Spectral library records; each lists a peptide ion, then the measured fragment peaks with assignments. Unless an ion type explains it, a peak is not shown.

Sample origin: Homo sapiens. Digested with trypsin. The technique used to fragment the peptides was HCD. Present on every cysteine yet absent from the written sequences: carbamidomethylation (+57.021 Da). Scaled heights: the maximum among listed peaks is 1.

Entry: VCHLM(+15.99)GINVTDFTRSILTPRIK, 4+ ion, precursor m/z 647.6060
110.0703|0.034 (Imm-H)
120.0799|0.048 (Imm-F)
147.1120|0.041 (y1)
217.0822|0.041 (int. TD)
285.1539|0.042 (int. GIN)
329.1420|0.040 (b5^2)
357.6549|0.041 (b6^2)
411.1812|0.046 (int. CHL)
414.2014|0.027 (b7^2)
471.2202|0.086 (b8^2)
513.3525|0.085 (y4)
520.7513|0.040 (b9^2)
614.3941|0.095 (y5)
643.3493|0.068 (precursor-17^4)
657.2921|0.084 (b5)
666.4181|0.094 (y11^2)
714.3060|0.132 (b6)
723.9274|0.447 (y12^2)
727.4861|0.059 (y6)
765.9320|0.028 (y13-17^2)
766.4379|0.047 (y13-17^2 iso1)
774.4494|1.000 (y13^2)
776.7704|0.044 (y20^3)
799.3977|0.032 (a7)
823.9824|0.275 (y14^2)
827.3885|0.102 (b7)
830.1108|0.048 (y21^3)
872.4956|0.059 (y15-17^2)
881.0050|0.497 (y15^2)
941.4383|0.198 (b8)
1040.5077|0.036 (b9)
ID confidence: 90%

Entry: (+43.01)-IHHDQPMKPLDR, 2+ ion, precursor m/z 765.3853
101.0715|0.075 (Imm-Q)
110.0719|1.000 (Imm-H)
112.0878|0.032 (Imm-R-17)
129.1025|0.163 (a1)
175.1197|0.557 (y1)
253.0937|0.133 (int. HD)
266.1629|0.029 (a2)
275.1242|0.129 (int. HH)
294.1570|0.324 (b2)
381.1549|0.072 (int. HDQ)
390.1557|0.029 (int. HHD)
403.2246|0.031 (y3)
500.2851|0.235 (y4)
546.2426|0.087 (b4)
618.8110|0.378 (y10^2)
674.3008|0.034 (b5)
687.3400|0.375 (y11^2)
756.8738|0.135 (precursor-17^2)
856.4753|0.410 (y7)
984.5305|0.303 (y8)
1099.5616|0.346 (y9)
1236.6165|0.323 (y10)
ID confidence: 99%

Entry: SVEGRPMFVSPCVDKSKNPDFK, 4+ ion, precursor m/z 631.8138
120.0808|0.078 (Imm-F)
129.1022|0.277 (y1-18)
130.0863|0.067 (y1-17)
147.1128|0.123 (y1)
159.1129|1.000 (a2)
187.1078|0.222 (b2)
212.1029|0.047 (int. NP)
213.0875|0.037 (int. PD)
230.0960|0.051 (int. PC-28)
258.0908|0.065 (int. PC)
276.1704|0.082 (y2-18)
294.1808|0.318 (y2)
343.1720|0.073 (int. EGR)
443.7163|0.036 (b8-18^2)
472.1875|0.053 (int. PCVD)
482.2683|0.035 (y8^2)
506.2612|0.165 (y4)
669.3301|0.050 (y11^2)
717.8560|0.115 (y12^2)
737.0394|0.036 (y19^3)
737.3709|0.061 (y19^3 iso1)
761.3726|0.045 (y13^2)
761.8770|0.053 (y13^2 iso1)
780.0474|0.158 (y20^3)
835.4273|0.090 (y7)
876.4360|0.061 (a8)
886.4211|0.059 (b8-18)
904.4346|0.256 (b8)
1078.5540|0.069 (y9)
ID confidence: 99%